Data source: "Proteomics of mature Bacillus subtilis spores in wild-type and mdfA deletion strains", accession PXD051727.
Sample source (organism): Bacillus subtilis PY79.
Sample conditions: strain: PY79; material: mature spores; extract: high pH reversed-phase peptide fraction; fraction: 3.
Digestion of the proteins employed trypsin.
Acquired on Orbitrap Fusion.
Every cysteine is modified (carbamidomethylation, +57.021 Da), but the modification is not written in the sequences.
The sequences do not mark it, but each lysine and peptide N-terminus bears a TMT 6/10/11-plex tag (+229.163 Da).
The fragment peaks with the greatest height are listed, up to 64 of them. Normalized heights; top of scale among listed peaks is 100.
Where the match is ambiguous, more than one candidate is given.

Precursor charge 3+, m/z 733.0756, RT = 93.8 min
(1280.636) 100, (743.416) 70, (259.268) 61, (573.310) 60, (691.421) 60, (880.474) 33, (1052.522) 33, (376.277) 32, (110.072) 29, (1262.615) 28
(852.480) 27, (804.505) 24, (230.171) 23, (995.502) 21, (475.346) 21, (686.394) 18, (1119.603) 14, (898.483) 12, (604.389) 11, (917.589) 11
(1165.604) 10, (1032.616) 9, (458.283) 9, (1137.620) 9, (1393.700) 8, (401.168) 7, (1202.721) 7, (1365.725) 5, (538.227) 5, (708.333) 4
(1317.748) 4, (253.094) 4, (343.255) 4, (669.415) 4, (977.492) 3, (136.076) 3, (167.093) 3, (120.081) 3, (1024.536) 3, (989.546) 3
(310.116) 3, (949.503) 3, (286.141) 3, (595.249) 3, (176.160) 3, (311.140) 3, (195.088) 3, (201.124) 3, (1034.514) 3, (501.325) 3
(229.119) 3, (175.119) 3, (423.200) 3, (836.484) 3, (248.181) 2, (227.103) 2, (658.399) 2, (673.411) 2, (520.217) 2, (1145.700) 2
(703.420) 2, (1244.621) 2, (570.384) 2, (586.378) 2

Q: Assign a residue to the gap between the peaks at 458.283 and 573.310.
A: The gap equals 115.027 and corresponds to aspartate (D), which has a residue mass of 115.027.

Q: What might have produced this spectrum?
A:
* LDDIGHN(deam)GLDLISEVK, probability 99%

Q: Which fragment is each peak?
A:
mz,ion
110.072,H immonium
167.093,internal GH-28
195.088,internal GH
201.124,internal IS
229.119,internal DI
230.171,intact tag
253.094,internal HN(deam)
286.141,internal DIG
310.116,internal GHN(deam)
343.255,b1
376.277,y1
401.168,internal DDIG
423.200,internal DIGH
458.283,b2
475.346,y2
573.310,b3
586.378,y3-18
604.389,y3
658.399,a4
673.411,y4-18
686.394,b4
691.421,y4
743.416,b5
804.505,y5
852.480,a6
880.474,b6
917.589,y6
977.492,b7-18
995.502,b7
1032.616,y7
1034.514,b8-18
1052.522,b8
1137.620,a9
1145.700,y8
1165.604,b9
1202.721,y9
1262.615,b10-18
1280.636,b10
1317.748,y10